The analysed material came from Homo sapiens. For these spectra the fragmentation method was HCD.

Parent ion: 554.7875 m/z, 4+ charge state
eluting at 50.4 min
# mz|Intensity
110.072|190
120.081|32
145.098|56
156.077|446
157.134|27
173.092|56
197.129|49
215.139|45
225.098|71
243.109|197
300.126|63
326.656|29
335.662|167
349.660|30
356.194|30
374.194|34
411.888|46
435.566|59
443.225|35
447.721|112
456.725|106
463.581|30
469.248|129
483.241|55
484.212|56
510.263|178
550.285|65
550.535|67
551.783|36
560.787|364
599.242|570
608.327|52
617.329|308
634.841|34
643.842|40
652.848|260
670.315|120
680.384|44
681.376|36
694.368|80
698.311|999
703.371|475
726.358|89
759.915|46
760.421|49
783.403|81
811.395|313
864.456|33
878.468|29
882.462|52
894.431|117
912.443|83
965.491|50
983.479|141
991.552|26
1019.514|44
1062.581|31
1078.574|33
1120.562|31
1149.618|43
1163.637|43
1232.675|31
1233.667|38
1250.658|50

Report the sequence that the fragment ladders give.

In neutral form, the 4+ precursor at m/z 554.7875 has a mass of 2215.121 Da.

y ladder (C-terminus first), start = water + proton (19.018):
y1 156.077: +137.059 = H
y2 243.109: +87.032 = S
y3 356.194: +113.085 = L/I
y4 443.225: +87.031 = S
y6 726.358: +283.133 = perhaps P + W (order unknown)
y7 882.462: +156.104 = R
y8 1019.514: +137.052 = H
y9 1120.562: +101.048 = T
Delta mass, final y ion to intact peptide (MH+): 1095.57 = a gap, left open

b ladder, starting at 1.007 for a proton, read from the N-terminus:
b ion 484.212: +483.205 = a gap, left open
b ion 599.242: +115.030 = D
b ion 698.311: +99.069 = V
b ion 811.395: +113.084 = L/I
b ion 912.443: +101.048 = T
b ion 983.479: +71.036 = A

b 983.479 plus y 1120.562 differs from the neutral mass plus two protons by 113.09 = L/I

Together the steps give [483.205]DVLTALTHR[283.133]SLSH, with each open stretch written as its mass. Leu and Ile weigh the same, so both are written L.

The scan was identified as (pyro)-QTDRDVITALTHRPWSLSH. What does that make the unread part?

Gap 483.205 -> (pyro)-QTDR (483.208)
Gap 283.133 -> PW (283.132)
Calculated mass 2215.113 Da; observed 2215.121 Da.

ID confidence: 99%
Ion assignments: 698.311 b6, 599.242 b5, 703.371 y12^2+, 156.077 y1, 560.787 y9^2+, 811.395 b7, 617.329 y10^2+, 652.848 y11^2+, 243.109 y2, 110.072 imm. H, 510.263 y8^2+, 983.479 b9, 469.248 y12^3+, 670.315 a6, 894.431 b8-H2O, 447.721 b8-H2O^2+, 456.725 b8^2+, 726.358 y6, 912.443 b8, 783.403 a7, 694.368 y12-H2O^2+, 225.098 y2-H2O, 550.535 parent-NH3^4+, 550.285 parent-H2O^4+, 300.126 b5^2+, 435.566 y11^3+, 484.212 b4, 173.092 int TA, 145.098 int TA-CO, 483.241 b9-H2O^2+, 882.462 y7, 608.327 y10-H2O^2+, 197.129 int IT-H2O, 760.421 y13^2+ isotope, 411.888 y10^3+, 759.915 y13^2+, 215.139 int IT, 1019.514 y8, 643.842 y11-H2O^2+, 551.783 y9-H2O^2+, 443.225 y4, 374.194 y9^3+, 864.456 y7-H2O, 1120.562 y9, 349.660 b6^2+, 356.194 y3